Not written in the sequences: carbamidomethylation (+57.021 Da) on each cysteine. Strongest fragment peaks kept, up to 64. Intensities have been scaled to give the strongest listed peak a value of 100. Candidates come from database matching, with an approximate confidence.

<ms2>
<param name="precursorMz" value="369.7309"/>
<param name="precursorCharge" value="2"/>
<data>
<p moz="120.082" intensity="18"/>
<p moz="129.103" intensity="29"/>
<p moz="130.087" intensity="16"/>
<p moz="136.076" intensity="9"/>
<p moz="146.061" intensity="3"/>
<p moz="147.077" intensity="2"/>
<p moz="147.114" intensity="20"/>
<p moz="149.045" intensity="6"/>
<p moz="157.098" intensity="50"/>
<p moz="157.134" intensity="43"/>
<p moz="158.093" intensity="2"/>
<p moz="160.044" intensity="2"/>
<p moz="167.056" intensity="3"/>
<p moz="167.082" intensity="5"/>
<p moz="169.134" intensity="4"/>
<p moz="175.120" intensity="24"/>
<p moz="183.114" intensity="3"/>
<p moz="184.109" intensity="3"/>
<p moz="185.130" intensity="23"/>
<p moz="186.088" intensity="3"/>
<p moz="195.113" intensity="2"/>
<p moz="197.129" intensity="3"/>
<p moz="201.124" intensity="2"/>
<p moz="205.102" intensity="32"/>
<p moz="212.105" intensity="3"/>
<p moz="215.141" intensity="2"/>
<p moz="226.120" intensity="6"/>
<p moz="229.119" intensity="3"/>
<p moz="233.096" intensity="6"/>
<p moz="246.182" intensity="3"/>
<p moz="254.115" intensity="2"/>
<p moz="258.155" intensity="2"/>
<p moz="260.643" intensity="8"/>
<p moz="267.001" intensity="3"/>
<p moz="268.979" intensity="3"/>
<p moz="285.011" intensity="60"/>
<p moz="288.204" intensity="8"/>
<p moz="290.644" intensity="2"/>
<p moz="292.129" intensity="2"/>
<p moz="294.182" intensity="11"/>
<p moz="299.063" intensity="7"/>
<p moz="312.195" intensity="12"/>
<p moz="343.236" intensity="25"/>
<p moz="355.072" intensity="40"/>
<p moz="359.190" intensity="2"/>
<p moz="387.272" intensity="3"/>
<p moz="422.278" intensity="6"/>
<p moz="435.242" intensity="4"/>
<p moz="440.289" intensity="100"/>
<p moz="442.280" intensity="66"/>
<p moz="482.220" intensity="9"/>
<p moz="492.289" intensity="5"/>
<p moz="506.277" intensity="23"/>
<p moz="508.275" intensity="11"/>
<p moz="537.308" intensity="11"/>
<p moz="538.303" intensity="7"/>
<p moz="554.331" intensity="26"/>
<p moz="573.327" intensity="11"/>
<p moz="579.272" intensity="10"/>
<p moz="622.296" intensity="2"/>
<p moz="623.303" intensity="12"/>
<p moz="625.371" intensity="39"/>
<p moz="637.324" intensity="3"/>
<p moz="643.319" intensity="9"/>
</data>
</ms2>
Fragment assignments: 147.11: y1 +K, 246.18: y2 +V, 343.24: y3 +P, 440.29: y4 +P, 554.33: y5 +N, 625.37: y6 +A, 185.13: b2 +LA, 129.10: y1-18, 130.09: y1-17, 422.28: y4-18, 537.31: y5-17, 157.13: a2, 294.18: int(PPV)
Shortlist:
- LANPPVK [near certain, 99%]
Calculated mass: 737.4436 Da
Mass error: +5.0 ppm
Matched intensity: 40%
Backbone bonds with an ion: 6 of 6

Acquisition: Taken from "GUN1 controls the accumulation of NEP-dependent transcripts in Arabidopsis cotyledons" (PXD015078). Organism(s): Arabidopsis thaliana. Sample conditions: strain: Col-0; genotype: wild type; material: seedlings (cotyledons); treatment: lincomycin; time: 6 days after sowing; extract: soluble protein fraction. The proteins were cleaved with trypsin. The mass spectrometer used for acquisition was Q Exactive.